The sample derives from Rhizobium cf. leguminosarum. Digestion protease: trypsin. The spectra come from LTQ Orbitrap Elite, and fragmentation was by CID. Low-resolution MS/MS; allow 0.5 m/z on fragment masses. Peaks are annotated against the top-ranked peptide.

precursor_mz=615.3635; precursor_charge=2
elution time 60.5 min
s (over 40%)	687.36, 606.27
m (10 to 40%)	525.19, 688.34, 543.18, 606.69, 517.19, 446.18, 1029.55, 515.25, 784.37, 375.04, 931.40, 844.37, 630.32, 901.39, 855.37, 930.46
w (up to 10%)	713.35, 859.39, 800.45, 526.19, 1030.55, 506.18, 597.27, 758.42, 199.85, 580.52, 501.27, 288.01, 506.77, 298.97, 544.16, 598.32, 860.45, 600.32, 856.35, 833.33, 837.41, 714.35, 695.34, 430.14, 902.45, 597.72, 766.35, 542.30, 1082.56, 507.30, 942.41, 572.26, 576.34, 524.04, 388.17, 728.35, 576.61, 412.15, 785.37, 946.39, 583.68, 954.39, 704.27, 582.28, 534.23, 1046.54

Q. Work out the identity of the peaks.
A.
mz,ion
288.01,y2+
375.04,y3+
446.18,y4+
517.19,y5+
630.32,y6+
687.36,y7+
800.45,y8+
901.39,y9+
1029.55,y10+
430.14,b4+
543.18,b5+
600.32,b6+
713.35,b7+
784.37,b8+
855.37,b9+
942.41,b10+
412.15,b4-H2O+
525.19,b5-H2O+
582.28,b6-H2O+
695.34,b7-H2O+
766.35,b8-H2O+
837.41,b9-H2O+
515.25,a5+ or y10++
606.27,p-H2O++
544.16,b5+ 13C
688.34,y7+ 13C
714.35,b7+ 13C
785.37,b8+ 13C
856.35,b9+ 13C
902.45,y9+ 13C
1030.55,y10+ 13C

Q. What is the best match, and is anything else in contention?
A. SLQTIGIAASIR
Probability: 99%

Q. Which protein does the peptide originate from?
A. Bicyclomycin resistance protein (A4U53_05780, A0A179BDQ9, Rhizobium leguminosarum), residues 459 to 470 (other genes whose proteins hold it: 13).

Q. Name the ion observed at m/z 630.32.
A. At m/z 630.32: y6+, corresponding to the last 6 residues (IAASIR), charge 1+.

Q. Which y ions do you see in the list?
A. y2, y3, y4, y5, y6, y7, y8, y9 and y10.